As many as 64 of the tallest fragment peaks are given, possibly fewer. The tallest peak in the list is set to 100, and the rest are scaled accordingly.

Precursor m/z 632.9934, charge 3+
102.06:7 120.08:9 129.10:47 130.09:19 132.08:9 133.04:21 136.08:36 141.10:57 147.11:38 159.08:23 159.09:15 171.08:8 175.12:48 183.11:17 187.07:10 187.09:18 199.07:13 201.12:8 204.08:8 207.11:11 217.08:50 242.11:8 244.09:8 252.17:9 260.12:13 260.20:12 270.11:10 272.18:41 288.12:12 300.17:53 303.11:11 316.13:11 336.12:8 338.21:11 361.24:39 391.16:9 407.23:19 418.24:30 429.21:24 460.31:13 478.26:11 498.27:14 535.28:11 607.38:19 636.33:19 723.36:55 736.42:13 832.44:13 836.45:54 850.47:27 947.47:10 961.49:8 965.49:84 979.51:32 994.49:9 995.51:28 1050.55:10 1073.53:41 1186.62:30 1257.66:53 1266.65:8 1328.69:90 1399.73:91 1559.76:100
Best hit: (pyro)-QLIC(cam)AAAIGTRPEDKDR
Reliability: 99%
PTMs: cyclisation to pyroglutamate on the N-terminus and carbamidomethylation on C4
Chemical formula: C79H133N25O27S
Precursor error: +3.2 ppm
Matched intensity: 33%
Bonds covered: 8 of 16
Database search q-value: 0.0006
Observed mass: 1895.958 Da
Order not fixed by the main ion series: Q1-I3, G9-D14, K15-D16
Peak assignments:
ion	m/z
immonium E	102.06
immonium C(cam)	133.04
y1	175.12
b2-H2O	207.11
int. C(cam)AA	303.11
b3	338.21
y3	418.24
y9	1073.53
y10	1186.62
y11	1257.66
y12	1328.69
y13	1399.73
y14	1559.76

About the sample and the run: Taxon: Sordaria macrospora. Sample details: material: mycelium; medium: Sordaria Westergaard's medium with 50 nM biotin and 40 mg/L arginine; time: 4 days growth; treatment: biotin boost 10 µM, 30 min; extract: biotin affinity purification (Strep-Tactin). The proteins had been digested by trypsin. For these measurements the instrument was Q Exactive HF. Charge deconvolution was applied to those fragments whose charge was readable.